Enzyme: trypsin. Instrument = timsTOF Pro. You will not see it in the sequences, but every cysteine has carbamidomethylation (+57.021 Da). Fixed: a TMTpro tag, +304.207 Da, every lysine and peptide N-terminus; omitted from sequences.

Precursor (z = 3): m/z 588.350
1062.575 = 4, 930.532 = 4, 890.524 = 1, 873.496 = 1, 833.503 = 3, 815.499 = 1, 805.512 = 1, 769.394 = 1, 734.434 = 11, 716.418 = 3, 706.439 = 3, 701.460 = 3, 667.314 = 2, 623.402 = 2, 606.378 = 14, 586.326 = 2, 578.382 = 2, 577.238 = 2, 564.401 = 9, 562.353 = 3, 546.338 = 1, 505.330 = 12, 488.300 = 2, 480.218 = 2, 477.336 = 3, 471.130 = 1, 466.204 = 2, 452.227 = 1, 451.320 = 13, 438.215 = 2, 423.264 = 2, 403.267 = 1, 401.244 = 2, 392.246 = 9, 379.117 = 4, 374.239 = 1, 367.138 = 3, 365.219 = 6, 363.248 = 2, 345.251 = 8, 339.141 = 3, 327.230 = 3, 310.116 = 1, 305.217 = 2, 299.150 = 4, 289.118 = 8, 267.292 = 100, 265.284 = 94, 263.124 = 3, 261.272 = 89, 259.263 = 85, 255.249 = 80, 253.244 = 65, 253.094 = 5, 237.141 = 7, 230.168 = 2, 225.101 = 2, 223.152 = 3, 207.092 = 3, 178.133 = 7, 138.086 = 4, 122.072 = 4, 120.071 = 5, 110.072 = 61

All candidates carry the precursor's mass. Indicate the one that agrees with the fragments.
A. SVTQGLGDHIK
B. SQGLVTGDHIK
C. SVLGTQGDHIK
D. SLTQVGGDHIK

It's D: SLTQVGGDHIK. Counting the matched b and y ions gives 7 for A, 7 for B, 7 for C and 11 for D.

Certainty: 99%
Ions assigned: H immonium (110.072), b3 (606.378), y1 (451.320), b2 (505.330), b4 (734.434), b1 (392.246), y2 (564.401), y6 (930.532), b8 (1062.575), a4 (706.439), y3 (701.460), b5 (833.503), a2 (477.336), b4-H2O (716.418), a3 (578.382), a5 (805.512), b5-H2O (815.499), b6 (890.524)